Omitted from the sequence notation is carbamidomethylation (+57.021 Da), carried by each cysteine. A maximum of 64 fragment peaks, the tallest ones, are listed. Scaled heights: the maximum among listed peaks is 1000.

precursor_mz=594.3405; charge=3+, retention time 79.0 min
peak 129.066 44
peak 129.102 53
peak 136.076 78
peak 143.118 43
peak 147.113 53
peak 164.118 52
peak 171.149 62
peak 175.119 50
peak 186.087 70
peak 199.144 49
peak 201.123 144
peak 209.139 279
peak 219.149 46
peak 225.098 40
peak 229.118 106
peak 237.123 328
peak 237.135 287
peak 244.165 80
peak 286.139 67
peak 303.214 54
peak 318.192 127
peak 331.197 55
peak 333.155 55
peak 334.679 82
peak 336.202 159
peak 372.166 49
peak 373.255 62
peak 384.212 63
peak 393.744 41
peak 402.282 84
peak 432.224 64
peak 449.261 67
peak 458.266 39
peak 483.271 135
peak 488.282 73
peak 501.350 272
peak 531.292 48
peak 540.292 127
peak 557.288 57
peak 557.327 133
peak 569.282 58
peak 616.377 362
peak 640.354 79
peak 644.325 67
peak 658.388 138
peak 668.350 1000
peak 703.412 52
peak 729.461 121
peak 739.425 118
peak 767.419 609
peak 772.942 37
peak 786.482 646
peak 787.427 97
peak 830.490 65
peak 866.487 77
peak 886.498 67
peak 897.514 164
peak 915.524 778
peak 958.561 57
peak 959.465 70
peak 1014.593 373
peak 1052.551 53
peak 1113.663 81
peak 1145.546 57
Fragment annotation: 147.113 is y1 +K, 303.214 is y2 +R, 402.282 is y3 +V, 501.350 is y4 +V, 616.377 is y5 +D, 729.461 is y6 +L, 786.482 is y7 +G, 393.744 is y7^2+, 915.524 is y8 +E, 458.266 is y8^2+, 1014.593 is y9 +V, 1113.663 is y10 +V, 772.942 is y14^2+, 237.135 is b2 +HV, 336.202 is b3 +V, 483.271 is b4 +F, 540.292 is b5 +G, 668.350 is b6 +Q, 334.679 is b6^2+, 767.419 is b7 +V, 384.212 is b7^2+, 866.487 is b8 +V, 1052.551 is b10 +EG, 129.102 is y1-H2O, 897.514 is y8-H2O, 449.261 is y8-H2O^2+, 318.192 is b3-H2O, 209.139 is a2, 640.354 is a6, 739.425 is a7, 171.149 is int. VV-CO, 186.087 is int. GQ, 199.144 is int. VV, 201.123 is int. VE-CO, 229.118 is int. VE, 286.139 is int. VEG, 333.155 is int. FGQ, 432.224 is int. VFGQ
Best match: HVVFGQVVEGLDVVRK
Probability: 99%
PTMs: none
Molecular formula: C81H133N23O22
Mass error: +0.1 ppm
Bonds covered: 14 of 15
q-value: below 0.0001
Protein match: Peptidyl-prolyl cis-trans isomerase (ppiaa, A0A8P4GLS2)
Residues: 126-141
Neutral mass: 1780.000 Da

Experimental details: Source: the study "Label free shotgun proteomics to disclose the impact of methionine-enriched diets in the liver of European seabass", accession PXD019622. Species: Dicentrarchus labrax. The sample: material: liver; time: 85 days of feeding. Digest: trypsin. MS used: Q Exactive.